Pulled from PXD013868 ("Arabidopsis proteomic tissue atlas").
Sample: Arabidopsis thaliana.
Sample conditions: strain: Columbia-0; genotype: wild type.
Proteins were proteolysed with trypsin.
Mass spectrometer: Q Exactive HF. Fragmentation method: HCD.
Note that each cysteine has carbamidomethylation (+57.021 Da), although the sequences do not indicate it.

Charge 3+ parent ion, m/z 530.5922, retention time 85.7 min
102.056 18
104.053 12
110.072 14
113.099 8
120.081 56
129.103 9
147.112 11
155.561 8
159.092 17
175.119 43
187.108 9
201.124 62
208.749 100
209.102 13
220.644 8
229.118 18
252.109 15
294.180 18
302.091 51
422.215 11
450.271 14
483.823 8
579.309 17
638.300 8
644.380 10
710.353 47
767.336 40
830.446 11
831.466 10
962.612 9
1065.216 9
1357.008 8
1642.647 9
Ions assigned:
147.112 y1
294.180 y2
450.271 y4
579.309 y5
710.353 y6
252.109 b2
422.215 b4
638.300 b6
767.336 b7
129.103 y1-H2O
102.056 imm. E
104.053 imm. M
110.072 imm. H
120.081 imm. F
ID: NHGISEELMEGVFK 99%
PTMs: none; Monoisotopic mass: 1588.7555 Da; Share of listed intensity explained: 41%; Backbone bonds with an ion: 9 of 13; Measured neutral mass: 1588.755 Da; Stretches of unproven order: N1-H2, G3-I4, S5-E6, G11-V12